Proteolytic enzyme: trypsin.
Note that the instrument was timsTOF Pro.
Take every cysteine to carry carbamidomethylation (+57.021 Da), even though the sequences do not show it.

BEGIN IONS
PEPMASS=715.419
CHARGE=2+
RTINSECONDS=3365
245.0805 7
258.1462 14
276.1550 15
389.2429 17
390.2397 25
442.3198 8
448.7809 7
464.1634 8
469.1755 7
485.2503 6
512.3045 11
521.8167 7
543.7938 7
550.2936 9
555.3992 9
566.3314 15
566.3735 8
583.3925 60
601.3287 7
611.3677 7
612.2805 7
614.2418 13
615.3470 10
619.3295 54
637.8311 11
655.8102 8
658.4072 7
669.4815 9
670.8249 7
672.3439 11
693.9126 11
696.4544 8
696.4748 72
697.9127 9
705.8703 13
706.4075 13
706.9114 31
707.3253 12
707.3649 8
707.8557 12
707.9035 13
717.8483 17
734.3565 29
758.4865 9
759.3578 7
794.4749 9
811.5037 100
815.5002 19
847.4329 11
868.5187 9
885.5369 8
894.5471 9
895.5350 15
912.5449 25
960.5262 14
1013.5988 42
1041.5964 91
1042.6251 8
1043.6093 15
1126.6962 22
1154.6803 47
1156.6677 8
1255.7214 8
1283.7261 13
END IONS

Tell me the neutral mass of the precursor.
(m/z − 1.00728) × 2 = 1428.823 Da.

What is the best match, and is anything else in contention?
RLSLLIDTEIEK
ID confidence: 99%
Alternatives: none

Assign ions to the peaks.
258.1462 → y2-H2O
276.1550 → y2
389.2429 → y3
555.3992 → a5
566.3735 → b5-NH3
583.3925 → b5
601.3287 → y5-H2O
619.3295 → y5
696.4748 → b6
706.4075 → parent-H2O^2+
706.9114 → parent-NH3^2+
734.3565 → y6
794.4749 → b7-NH3
811.5037 → b7
847.4329 → y7
894.5471 → b8-H2O
895.5350 → b8-NH3
912.5449 → b8
960.5262 → y8
1013.5988 → a9
1041.5964 → b9
1154.6803 → b10
1255.7214 → y11-H2O
1283.7261 → b11

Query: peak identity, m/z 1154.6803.
m/z 1154.6803 is b10: the first 10 residues (RLSLLIDTEI), charge 1+.

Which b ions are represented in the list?
b5, b6, b7, b8, b9, b10 and b11.

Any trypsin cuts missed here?
The sequence shows 1: after R1.